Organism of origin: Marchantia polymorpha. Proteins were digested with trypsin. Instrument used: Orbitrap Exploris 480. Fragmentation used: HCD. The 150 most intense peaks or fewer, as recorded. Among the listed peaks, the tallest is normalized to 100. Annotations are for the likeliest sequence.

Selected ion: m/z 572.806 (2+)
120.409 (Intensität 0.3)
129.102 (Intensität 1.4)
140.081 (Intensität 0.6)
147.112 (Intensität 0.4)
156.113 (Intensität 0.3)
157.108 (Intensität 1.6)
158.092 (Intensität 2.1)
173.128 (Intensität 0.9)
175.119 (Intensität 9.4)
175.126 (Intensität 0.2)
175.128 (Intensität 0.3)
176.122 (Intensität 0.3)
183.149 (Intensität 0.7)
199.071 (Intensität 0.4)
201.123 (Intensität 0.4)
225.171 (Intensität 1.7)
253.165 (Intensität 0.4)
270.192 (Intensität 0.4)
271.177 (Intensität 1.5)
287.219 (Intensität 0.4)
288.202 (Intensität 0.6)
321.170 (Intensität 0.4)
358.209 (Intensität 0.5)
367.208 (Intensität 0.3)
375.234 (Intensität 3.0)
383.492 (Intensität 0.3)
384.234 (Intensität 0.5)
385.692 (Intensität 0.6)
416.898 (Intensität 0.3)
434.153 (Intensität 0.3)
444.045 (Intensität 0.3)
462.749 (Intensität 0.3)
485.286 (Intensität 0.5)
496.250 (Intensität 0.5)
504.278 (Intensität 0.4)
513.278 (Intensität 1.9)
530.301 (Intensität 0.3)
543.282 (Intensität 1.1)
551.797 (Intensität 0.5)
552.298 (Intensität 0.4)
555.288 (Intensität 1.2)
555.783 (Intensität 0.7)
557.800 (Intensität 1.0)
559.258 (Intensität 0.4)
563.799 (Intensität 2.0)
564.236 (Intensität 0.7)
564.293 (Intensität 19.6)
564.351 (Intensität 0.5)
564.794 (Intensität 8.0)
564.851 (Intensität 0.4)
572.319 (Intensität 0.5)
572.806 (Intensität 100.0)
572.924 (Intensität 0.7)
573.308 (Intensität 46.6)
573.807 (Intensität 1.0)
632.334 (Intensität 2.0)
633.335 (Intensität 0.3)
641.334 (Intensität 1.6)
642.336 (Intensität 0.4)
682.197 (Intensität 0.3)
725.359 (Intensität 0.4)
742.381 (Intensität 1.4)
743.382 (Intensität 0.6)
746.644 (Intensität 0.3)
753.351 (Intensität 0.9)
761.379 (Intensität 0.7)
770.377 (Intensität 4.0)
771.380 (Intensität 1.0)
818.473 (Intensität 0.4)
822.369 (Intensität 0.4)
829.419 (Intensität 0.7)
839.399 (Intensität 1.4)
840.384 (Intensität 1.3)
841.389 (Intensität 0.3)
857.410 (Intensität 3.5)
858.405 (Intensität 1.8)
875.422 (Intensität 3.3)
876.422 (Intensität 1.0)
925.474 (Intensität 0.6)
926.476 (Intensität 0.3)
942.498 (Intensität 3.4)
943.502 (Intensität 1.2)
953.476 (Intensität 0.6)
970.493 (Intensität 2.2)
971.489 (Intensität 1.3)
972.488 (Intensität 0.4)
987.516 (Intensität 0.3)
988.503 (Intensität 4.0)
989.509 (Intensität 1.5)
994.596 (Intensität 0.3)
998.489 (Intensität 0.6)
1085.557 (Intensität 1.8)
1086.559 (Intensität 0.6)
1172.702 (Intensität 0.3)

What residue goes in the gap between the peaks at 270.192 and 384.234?
The match is asparagine (N): gap 114.042, residue mass 114.043.

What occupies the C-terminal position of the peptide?
Arginine, i.e. R.

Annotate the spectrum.
y1 +R: 175.119
y2 +L: 288.202
y3 +S: 375.234
y4 +E: 504.278
y5 +Q: 632.334
y6 +E: 761.379
y7 +N: 875.422
y8 +L: 988.503
b2 +RL: 270.192
b3 +N: 384.234
b4 +E: 513.278
b5 +Q: 641.334
b5^2: 321.170
b6 +E: 770.377
b6^2: 385.692
b7 +S: 857.410
b8 +L: 970.493
y1-H2O: 157.108
y1-NH3: 158.092
y2-NH3: 271.177
y3-NH3: 358.209
b2-NH3: 253.165
b3-NH3: 367.208
b4-NH3: 496.250
b6-NH3: 753.351
b7-H2O: 839.399
b7-NH3: 840.384
a4: 485.286
a6: 742.381
a7: 829.419
a8: 942.498
p-H2O^2: 563.799
p-NH3^2: 564.293
p^2: 572.806
internal-SL-CO: 173.128
internal-SL: 201.123
y1 iso1: 176.122
p-NH3^2 iso1: 564.794
p^2 iso1: 573.308
p^2 iso2: 573.807
y5 iso1: 633.335
b5 iso1: 642.336
a6 iso1: 743.382
b6 iso1: 771.380
b7-NH3 iso1: 841.389
y7 iso1: 876.422
a8 iso1: 943.502
b8 iso1: 971.489
b8 iso2: 972.488
y8 iso1: 989.509

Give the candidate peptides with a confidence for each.
RLNEQESLR - 99%

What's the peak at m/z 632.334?
The m/z 632.334 peak is y5, meaning the last 5 residues (QESLR), charge 1+.

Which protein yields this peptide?
GRIP domain-containing protein (AXG93_2018s1580, A0A176WEH2), residues 306 to 314; the same sequence is also encoded elsewhere (other genes: 1).

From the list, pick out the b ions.
b2, b3, b4, b5, b6, b7 and b8.